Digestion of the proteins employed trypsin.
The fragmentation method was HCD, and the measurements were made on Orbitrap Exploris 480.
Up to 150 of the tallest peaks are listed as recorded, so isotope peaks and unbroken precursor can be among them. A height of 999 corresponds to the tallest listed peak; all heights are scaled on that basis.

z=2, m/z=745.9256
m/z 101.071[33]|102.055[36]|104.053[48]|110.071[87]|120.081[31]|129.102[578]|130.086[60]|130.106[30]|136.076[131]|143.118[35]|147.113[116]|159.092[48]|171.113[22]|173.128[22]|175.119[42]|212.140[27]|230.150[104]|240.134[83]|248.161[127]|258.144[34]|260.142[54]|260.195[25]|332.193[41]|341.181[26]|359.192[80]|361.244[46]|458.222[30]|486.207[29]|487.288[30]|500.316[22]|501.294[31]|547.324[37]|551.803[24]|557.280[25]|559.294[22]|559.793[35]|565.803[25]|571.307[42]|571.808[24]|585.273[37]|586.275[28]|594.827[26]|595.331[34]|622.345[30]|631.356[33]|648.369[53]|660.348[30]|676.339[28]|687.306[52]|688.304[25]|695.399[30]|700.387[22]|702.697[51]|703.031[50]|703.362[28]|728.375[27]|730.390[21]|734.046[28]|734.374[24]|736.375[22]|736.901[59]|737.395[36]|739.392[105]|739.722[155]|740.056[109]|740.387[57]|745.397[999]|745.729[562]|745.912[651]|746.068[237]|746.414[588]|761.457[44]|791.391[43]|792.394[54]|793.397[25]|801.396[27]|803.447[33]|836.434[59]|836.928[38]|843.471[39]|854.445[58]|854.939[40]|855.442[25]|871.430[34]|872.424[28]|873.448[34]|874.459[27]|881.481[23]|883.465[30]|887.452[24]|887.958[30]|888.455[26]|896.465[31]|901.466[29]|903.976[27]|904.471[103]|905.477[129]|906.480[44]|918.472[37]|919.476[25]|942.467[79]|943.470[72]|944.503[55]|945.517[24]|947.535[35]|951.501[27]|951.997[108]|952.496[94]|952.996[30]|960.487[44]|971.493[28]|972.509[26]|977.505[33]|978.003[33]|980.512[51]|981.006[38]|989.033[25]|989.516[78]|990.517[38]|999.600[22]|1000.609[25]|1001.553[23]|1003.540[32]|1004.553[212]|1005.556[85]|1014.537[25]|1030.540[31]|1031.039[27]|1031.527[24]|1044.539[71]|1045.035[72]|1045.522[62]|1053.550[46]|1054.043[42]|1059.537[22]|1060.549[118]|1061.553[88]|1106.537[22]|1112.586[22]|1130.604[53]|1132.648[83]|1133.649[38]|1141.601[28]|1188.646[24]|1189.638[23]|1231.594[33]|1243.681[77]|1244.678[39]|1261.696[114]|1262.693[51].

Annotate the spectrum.
129.10: y1-H2O
1004.55: y8
248.16: y2
147.11: y1
1261.70: y10
230.15: b2
1005.56: y8 M+1
1132.65: y9
359.19: b3
1243.68: b10
130.09: y1-NH3
648.37: y5
1130.60: b9
1262.69: y10 M+1
159.09: imm W
361.24: y3
761.46: y6
843.47: b7
1244.68: b10 M+1
1133.65: y9 M+1
547.32: y4
102.06: imm E
947.54: y7
631.36: y10²⁺
487.29: b4
130.11: y1-H2O M+1
695.40: y11²⁺
622.35: b10²⁺
212.14: b2-H2O
341.18: b3-H2O
565.80: b9²⁺
1112.59: b9-H2O
730.39: b6

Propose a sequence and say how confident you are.
TKEKGWLTWITK 99%
Looks chimeric with: GIMKAADSVVEELK (2+), giving b2 171.11, y2 260.20, y7 803.45, b9 873.45, y8 918.47, y9 989.52, y10 1060.55, y11 1188.65